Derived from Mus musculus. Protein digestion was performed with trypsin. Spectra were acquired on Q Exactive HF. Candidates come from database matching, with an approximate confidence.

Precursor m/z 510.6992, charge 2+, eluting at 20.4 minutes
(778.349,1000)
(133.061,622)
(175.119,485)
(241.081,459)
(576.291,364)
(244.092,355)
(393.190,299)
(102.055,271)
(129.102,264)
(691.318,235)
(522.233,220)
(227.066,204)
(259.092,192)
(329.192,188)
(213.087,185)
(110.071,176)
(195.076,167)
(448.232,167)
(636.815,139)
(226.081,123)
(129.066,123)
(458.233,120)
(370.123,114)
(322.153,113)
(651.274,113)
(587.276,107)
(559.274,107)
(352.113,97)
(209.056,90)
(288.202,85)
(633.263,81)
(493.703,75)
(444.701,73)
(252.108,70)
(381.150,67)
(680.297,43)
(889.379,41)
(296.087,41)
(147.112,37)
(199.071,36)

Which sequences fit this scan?
(pyro)-QEEEEAM(ox)R
Match confidence: 99%

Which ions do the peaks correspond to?
102.06 (immonium E); 175.12 (y1); 213.09 (a2); 241.08 (b2); 322.15 (y2); 329.19 (y3-CH4SO); 352.11 (b3-H2O); 370.12 (b3); 393.19 (y3); 458.23 (y4-CH4SO); 522.23 (y4); 587.28 (y5-CH4SO); 633.26 (y5-H2O); 651.27 (y5)

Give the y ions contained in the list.
y1, y2, y3, y4 and y5.

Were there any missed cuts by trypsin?
Missed sites: 0.

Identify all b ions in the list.
b2 and b3.

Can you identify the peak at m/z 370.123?
Peak at m/z 370.123, assigned b3: the first 3 residues (QEE), charge 1+.